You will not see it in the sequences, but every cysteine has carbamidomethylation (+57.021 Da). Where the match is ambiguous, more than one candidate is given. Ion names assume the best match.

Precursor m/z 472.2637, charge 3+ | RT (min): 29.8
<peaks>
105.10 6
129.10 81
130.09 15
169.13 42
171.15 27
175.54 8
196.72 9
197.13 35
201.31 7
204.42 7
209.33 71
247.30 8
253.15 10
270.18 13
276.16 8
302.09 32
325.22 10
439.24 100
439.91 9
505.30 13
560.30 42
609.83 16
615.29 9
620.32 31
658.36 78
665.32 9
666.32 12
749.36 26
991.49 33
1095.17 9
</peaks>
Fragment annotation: {"276.16": "y2 +EK", "505.30": "y4 +TK", "253.15": "y4^2", "620.32": "y5 +D", "749.36": "y6 +E", "991.49": "y8 +EI", "560.30": "y9^2 +K", "609.83": "y10^2 +V", "658.36": "y11^2 +P", "439.24": "y11^3", "197.13": "b2 +VP", "129.10": "y1-H2O", "130.09": "y1-NH3", "169.13": "a2"}
Hits:
  VPVKEIEDTKEK: confident, 99%
Modified residues: none | Formula: C62H107N15O22 | Theoretical neutral mass: 1413.7715 Da | Error: -1.6 ppm | Backbone bonds with an ion: 8 of 11 | Organism: Liquorilactobacillus hordei | Neutral mass: 1413.769 Da

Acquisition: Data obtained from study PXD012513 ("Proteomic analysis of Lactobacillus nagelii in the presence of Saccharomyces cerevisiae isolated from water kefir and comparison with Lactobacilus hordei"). Conditions of this sample: organism: Liquorilactobacillus hordei; strain: TMW 1.1822; material: whole culture cells; treatment: none (single culture); time: 10 hour; medium: water kefir medium. Enzyme used for proteolysis: trypsin. Setup: Q Exactive HF, HCD.